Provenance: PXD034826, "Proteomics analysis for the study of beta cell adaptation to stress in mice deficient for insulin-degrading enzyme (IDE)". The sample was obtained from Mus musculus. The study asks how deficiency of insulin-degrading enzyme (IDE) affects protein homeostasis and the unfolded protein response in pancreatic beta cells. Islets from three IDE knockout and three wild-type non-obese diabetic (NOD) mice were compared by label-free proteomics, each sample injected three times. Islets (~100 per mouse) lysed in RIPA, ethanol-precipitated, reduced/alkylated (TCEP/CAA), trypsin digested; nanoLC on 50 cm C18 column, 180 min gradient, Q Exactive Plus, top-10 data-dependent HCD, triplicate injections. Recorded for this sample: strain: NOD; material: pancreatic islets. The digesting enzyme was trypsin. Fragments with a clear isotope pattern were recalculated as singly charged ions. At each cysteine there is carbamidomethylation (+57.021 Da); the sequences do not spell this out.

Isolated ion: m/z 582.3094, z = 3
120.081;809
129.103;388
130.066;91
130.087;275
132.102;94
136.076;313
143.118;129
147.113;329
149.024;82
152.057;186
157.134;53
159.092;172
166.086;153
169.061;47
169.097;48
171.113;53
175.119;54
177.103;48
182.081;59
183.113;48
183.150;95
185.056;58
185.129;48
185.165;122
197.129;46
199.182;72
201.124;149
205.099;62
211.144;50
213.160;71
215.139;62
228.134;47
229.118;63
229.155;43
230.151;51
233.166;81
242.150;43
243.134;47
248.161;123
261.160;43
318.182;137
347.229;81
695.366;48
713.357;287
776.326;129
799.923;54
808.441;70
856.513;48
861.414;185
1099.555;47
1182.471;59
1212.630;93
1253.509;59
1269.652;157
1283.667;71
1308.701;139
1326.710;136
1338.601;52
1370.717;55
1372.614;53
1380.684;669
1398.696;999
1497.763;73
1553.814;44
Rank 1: EGGLGPLNIPLLADVTK, carrying a calcium ion in place of two protons (+37.947 Da) at an undetermined site
ID confidence: 90%
Neutral mass: 1743.906 Da
Fragment annotation: y1-H2O 129.103; y1-NH3 130.087; y1 147.113; internal GGL 228.134; y2-H2O 230.151; y2 248.161; y3 347.229; b8 776.326; y8 856.513; b11 1099.555; b12 1212.630; b13 1283.667; b14-H2O 1380.684; b14 1398.696; b15 1497.763